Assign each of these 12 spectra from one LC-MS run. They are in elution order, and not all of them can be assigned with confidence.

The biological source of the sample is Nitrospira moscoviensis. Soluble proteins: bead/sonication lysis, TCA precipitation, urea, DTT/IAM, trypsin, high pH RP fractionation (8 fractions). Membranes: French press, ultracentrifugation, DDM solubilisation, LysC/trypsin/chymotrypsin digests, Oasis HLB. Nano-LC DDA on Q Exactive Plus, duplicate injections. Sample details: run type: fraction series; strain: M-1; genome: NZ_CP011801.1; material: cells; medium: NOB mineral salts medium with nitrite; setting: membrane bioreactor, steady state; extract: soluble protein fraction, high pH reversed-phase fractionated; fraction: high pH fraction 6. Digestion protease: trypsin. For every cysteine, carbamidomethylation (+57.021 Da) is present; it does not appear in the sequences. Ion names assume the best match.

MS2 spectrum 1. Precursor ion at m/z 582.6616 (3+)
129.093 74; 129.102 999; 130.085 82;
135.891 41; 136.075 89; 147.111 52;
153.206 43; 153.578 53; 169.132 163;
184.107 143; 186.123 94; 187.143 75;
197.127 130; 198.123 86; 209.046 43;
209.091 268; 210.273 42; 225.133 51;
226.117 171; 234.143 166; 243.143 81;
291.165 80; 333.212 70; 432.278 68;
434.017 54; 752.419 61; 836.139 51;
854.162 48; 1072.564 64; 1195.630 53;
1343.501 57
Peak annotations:
  147.111 y1
  234.143 y2
  333.212 y3
  432.278 y4
  752.419 y14++
  243.143 b2
  129.102 y1-H2O
  130.085 y1-NH3
  225.133 b2-H2O
  226.117 b2-NH3
  136.075 immonium Y
Match: NKPVIGKEDVAYVVSK (90%)

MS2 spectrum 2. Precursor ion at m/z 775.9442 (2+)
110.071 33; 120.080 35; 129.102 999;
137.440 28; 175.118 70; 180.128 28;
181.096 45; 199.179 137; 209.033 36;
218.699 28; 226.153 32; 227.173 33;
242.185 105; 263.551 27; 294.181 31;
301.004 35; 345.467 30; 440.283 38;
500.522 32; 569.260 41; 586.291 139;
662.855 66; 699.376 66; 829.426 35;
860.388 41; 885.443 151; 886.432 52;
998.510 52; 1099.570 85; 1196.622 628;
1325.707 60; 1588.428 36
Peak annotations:
  175.118 y1
  586.291 y5
  699.376 y6
  885.443 y8
  998.510 y9
  1099.570 y10
  1196.622 y11
  662.855 y12++
  227.173 b2
  569.260 y5-NH3
  199.179 a2
  226.153 KP internal
  242.185 LK internal
  440.283 LKPT internal
Match: ILKPTLGEIPGQER (99%)

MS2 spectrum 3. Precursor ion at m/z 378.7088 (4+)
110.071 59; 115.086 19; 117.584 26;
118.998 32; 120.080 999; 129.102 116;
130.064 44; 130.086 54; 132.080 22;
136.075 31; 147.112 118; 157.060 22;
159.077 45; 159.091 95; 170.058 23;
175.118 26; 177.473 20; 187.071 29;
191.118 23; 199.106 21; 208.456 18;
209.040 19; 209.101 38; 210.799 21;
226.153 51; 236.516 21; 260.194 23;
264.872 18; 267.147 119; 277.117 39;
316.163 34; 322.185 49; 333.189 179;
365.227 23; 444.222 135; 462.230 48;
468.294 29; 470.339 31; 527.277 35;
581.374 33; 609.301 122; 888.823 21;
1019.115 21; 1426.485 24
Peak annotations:
  147.112 y1
  260.194 y2
  468.294 y4
  581.374 y5
  226.153 b2
  527.277 b5
  129.102 y1-H2O
  130.086 y1-NH3
  159.077 AD-CO internal
  187.071 AD internal
  199.106 PT internal
  209.101 HA internal
  322.185 LHA internal
  110.071 immonium H
  120.080 immonium F
Match: KPTEAADAFLHALK (90%)

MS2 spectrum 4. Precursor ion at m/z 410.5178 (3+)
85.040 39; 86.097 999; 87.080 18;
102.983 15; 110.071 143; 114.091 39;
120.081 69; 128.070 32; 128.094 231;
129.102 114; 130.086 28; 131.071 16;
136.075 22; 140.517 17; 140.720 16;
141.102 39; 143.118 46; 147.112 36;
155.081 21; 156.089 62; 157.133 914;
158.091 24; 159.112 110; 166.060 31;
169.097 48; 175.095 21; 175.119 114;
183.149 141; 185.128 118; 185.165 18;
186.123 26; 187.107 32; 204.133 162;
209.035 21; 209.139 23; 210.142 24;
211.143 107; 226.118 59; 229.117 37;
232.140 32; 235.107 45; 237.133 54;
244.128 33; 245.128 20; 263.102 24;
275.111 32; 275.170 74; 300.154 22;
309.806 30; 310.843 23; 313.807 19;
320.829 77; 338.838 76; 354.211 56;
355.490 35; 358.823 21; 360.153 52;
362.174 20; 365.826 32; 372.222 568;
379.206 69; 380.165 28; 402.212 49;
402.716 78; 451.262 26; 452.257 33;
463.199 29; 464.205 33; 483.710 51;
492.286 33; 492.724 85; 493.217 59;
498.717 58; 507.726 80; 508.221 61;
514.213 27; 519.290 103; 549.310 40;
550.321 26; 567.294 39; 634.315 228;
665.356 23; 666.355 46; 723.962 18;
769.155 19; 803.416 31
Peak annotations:
  175.119 y1
  493.217 y8++
  245.128 b2
  463.199 b4
  158.091 y1-NH3
  86.097 immonium L/I
  120.081 immonium F
Match: LMSMGFQEMR (50%)

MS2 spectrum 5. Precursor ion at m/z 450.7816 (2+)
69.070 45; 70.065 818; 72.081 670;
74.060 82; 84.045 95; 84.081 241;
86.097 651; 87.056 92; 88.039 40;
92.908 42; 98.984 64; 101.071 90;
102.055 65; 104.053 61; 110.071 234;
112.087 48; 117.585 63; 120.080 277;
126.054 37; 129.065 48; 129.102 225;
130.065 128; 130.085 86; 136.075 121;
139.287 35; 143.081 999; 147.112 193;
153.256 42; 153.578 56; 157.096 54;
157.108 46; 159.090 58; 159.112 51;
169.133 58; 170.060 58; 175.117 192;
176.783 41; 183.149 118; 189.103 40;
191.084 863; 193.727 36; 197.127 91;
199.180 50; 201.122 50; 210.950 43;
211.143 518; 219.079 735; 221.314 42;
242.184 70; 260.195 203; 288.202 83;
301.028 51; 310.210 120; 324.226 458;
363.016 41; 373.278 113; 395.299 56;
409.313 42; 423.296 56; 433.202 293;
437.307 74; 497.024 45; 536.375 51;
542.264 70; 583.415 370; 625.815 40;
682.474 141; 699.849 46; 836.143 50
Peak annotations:
  147.112 y1
  260.195 y2
  373.278 y3
  583.415 y5
  682.474 y6
  219.079 b2
  129.102 y1-H2O
  130.085 y1-NH3
  242.184 y2-H2O
  191.084 a2
  169.133 VP-CO internal
  183.149 PL-CO internal
  197.127 VP internal
  211.143 PL internal
  310.210 VPL internal
  324.226 PLI internal
  423.296 VPLI internal
  437.307 PLIL internal
  70.065 immonium P
  72.081 immonium V
  84.081 immonium K-NH3
  86.097 immonium L/I
  104.053 immonium M
Match: SMVPLILK (99%)

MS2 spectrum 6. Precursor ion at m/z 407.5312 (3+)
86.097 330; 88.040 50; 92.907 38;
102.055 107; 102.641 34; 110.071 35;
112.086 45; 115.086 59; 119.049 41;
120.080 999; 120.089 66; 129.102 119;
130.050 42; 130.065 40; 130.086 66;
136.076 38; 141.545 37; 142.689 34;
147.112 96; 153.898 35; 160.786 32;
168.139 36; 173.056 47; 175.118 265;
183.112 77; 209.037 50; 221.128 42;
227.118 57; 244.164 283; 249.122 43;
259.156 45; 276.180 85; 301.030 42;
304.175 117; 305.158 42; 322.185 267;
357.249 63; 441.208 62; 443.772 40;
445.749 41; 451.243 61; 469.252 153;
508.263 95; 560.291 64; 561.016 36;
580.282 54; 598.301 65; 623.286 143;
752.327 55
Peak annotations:
  175.118 y1
  322.185 y2
  469.252 y3
  598.301 y4
  304.175 b2
  451.243 b3
  508.263 b4
  623.286 b5
  752.327 b6
  305.158 y2-NH3
  580.282 y4-H2O
  276.180 a2
  173.056 GD internal
  88.040 immonium D
  102.055 immonium E
  112.086 immonium R-NH3
  120.080 immonium F
Match: RFFGDEFFR (99%)

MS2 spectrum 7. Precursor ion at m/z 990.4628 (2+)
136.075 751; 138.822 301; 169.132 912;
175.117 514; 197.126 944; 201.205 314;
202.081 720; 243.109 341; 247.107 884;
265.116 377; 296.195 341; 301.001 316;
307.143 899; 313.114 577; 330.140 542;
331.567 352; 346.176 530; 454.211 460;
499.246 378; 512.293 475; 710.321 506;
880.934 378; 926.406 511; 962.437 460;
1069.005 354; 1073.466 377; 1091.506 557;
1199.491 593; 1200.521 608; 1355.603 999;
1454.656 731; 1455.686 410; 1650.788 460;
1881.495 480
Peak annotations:
  307.143 y2
  454.211 y3
  710.321 y6
  926.406 y8
  1355.603 y12
  1454.656 y13
  1650.788 y15
  202.081 b2
  330.140 b3
  1455.686 b14
  880.934 y16-H2O++
  313.114 b3-NH3
  296.195 PVV internal
Match: SNQPVVGVSWTDANAFCK (99%)

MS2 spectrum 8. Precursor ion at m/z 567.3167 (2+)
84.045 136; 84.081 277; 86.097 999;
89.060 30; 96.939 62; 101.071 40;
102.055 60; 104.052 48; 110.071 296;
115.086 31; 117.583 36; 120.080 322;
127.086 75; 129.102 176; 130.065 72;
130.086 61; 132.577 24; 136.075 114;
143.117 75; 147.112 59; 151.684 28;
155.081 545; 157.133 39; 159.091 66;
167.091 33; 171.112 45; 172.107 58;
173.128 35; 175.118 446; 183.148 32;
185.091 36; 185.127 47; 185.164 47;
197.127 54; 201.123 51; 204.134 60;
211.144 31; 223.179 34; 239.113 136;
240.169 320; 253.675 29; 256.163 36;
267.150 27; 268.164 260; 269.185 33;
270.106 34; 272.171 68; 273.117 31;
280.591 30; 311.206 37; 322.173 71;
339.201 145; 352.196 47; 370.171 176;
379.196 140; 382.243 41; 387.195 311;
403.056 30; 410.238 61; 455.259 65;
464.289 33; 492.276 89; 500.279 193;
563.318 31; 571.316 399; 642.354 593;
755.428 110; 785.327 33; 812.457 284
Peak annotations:
  175.118 y1
  387.195 y3
  500.279 y4
  571.316 y5
  642.354 y6
  755.428 y7
  812.457 y8
  455.259 y9++
  322.173 b3
  379.196 b4
  492.276 b5
  563.318 b6
  273.117 y2-NH3
  370.171 y3-NH3
  84.045 a1
  197.127 a2
  127.086 PG-CO internal
  143.117 GL-CO internal
  155.081 PG internal
  157.133 LA-CO internal
  171.112 GL internal
  183.148 LP-CO internal
  185.127 LA internal
  211.144 LP internal
  256.163 LAA internal
  268.164 LPG internal
  339.201 PGLA internal
  410.238 PGLAA internal
  86.097 immonium L/I
  101.071 immonium Q
Match: [Gln->pyro-Glu]-QLPGLAALPDR (99%)

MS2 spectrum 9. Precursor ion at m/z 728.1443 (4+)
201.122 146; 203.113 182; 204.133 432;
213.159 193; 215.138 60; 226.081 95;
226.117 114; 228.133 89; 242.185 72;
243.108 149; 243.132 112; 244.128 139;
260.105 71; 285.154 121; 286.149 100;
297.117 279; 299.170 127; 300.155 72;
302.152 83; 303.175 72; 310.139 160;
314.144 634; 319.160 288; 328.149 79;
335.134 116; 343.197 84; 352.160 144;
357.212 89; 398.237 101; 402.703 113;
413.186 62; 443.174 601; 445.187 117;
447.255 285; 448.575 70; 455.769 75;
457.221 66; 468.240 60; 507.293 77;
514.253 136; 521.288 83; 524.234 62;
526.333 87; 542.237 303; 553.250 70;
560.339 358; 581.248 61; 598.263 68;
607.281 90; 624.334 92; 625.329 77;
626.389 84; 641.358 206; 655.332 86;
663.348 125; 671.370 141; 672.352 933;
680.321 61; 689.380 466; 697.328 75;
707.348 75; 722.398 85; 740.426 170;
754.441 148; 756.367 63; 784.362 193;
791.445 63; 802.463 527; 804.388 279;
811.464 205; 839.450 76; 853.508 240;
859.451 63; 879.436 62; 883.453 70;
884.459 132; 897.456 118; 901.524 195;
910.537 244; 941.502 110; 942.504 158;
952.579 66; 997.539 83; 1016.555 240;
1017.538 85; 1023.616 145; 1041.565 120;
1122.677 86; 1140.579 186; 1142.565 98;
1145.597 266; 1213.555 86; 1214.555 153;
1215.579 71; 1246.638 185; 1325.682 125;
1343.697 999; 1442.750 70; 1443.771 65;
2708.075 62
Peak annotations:
  204.133 y2
  319.160 y3
  447.255 y4
  560.339 y5
  689.380 y6
  802.463 y7
  901.524 y8
  1016.555 y9
  1145.597 y10
  1246.638 y11
  1343.697 y12
  672.352 y12++
  448.575 y12+++
  1442.750 y13
  314.144 b3
  445.187 b4
  671.370 y6-H2O
  1325.682 y12-H2O
  663.348 y12-H2O++
  297.117 b3-NH3
  598.263 b6-NH3
  697.328 b7-NH3
  286.149 a3
  213.159 LV internal
  215.138 IE-CO internal
  228.133 QV internal
  242.185 KL internal
  243.108 NQ internal
  243.132 IE internal
  244.128 DK internal
  260.105 QM internal
  285.154 GQV internal
  299.170 LGQ internal
  302.152 MGL internal
  310.139 PTE-H2O internal
  328.149 PTE internal
  343.197 VDK internal
  357.212 DKL internal
  398.237 LGQV internal
  443.174 PTED internal
Match: ANQMGLVDKLGQVLVPTEDVIEIKDGK (99%)

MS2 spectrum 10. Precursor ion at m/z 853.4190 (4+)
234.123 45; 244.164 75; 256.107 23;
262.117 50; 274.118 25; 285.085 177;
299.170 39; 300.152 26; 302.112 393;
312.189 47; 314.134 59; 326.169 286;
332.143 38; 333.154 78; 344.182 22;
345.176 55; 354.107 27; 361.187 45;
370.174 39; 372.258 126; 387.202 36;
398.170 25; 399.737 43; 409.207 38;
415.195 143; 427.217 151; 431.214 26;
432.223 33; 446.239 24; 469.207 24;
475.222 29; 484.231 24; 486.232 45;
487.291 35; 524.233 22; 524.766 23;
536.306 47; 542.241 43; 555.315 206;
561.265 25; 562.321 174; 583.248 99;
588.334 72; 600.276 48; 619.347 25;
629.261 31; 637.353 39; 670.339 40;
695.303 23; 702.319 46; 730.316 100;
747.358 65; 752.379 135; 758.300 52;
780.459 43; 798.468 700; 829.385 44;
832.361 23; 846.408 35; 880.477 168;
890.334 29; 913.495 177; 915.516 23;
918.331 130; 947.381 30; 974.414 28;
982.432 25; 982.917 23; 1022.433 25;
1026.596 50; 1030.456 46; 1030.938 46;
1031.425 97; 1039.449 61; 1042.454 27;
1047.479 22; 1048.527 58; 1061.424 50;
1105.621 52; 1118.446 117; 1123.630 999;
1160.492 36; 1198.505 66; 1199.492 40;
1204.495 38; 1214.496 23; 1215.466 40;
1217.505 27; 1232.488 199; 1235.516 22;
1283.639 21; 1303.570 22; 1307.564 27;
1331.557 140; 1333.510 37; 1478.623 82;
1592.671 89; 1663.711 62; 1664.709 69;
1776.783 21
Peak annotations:
  244.164 y2
  372.258 y3
  588.334 y5
  798.468 y7
  399.737 y7++
  913.495 y8
  1123.630 y10
  562.321 y10++
  302.112 b2
  415.195 b3
  486.232 b4
  600.276 b5
  846.408 b7
  1047.479 b9
  982.432 b17++
  1039.449 b18++
  780.459 y7-H2O
  1105.621 y10-H2O
  583.248 b5-NH3
  730.316 b6-NH3
  829.385 b7-NH3
  1030.456 b9-NH3
  1303.570 b11-NH3
  1030.938 b18-NH3++
  274.118 a2
  387.202 a3
  234.123 NF-CO internal
  262.117 NF internal
  299.170 IAN internal
  300.152 DIA internal
  312.189 PLT internal
  326.169 PID internal
  333.154 ANF internal
  345.176 TDK internal
  361.187 NFV internal
  427.217 DPLT internal
  432.223 ANFV internal
  446.239 IANF internal
  536.306 PLPID internal
  637.353 PIDPLT internal
Match: WDIANFVNSLCERDADGNPLPIDPLTDKPK (99%)

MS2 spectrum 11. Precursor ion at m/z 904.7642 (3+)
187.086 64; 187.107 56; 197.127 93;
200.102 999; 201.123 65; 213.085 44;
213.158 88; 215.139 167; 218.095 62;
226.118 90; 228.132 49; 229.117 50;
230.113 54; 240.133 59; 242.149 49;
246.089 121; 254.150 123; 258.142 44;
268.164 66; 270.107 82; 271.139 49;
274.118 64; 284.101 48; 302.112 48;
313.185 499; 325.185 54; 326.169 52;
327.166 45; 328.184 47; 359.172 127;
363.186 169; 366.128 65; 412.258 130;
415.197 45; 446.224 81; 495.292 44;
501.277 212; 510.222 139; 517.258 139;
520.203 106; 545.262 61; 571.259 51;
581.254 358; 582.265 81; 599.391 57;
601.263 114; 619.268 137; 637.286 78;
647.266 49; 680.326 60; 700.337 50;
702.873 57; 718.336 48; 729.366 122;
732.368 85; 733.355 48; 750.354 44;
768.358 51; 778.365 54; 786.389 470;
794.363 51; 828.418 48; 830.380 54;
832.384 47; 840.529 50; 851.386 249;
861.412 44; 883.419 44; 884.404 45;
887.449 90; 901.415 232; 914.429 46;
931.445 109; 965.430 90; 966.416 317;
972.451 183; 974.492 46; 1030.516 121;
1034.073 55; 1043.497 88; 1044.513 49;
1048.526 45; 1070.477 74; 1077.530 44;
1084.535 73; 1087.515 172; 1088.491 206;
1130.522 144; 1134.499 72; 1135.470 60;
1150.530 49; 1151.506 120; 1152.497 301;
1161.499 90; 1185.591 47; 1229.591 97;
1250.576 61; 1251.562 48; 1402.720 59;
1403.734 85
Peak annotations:
  363.186 y3
  510.222 y4
  581.254 y5
  680.326 y6
  794.363 y7
  851.386 y8
  965.430 y9
  1151.506 y10
  1250.576 y11
  200.102 b2
  313.185 b3
  412.258 b4
  1048.526 b10
  258.142 y2-H2O
  446.224 y4-CH4SO
  517.258 y5-CH4SO
  1087.515 y10-CH4SO
  931.445 b9-H2O
  1030.516 b10-H2O
  271.139 GNV internal
  328.184 VLD internal
  366.128 SYD internal
  415.197 LDW internal
Match: AQIVSYDATVLDWVWNGNVAM[Oxidation]SEK (99%)

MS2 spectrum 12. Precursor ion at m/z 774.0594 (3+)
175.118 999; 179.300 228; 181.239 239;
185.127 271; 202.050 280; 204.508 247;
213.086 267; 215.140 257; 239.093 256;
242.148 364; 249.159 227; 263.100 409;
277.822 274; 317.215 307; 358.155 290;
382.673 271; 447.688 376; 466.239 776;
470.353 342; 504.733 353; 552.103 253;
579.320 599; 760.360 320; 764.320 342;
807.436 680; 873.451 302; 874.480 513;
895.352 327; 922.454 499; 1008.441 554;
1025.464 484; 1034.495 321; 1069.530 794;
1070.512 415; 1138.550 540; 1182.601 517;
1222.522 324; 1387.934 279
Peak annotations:
  175.118 y1
  466.239 y4
  579.320 y5
  807.436 y7
  922.454 y8
  1069.530 y9
  1182.601 y10
  242.148 b2
  1025.464 b9
  1138.550 b10
  764.320 b7-NH3
  895.352 b8-NH3
  447.688 b8-H2O++
  1008.441 b9-NH3
  215.140 LT internal
  263.100 FD internal
Match: QLTADHDMLLIFDEVISGFR (90%)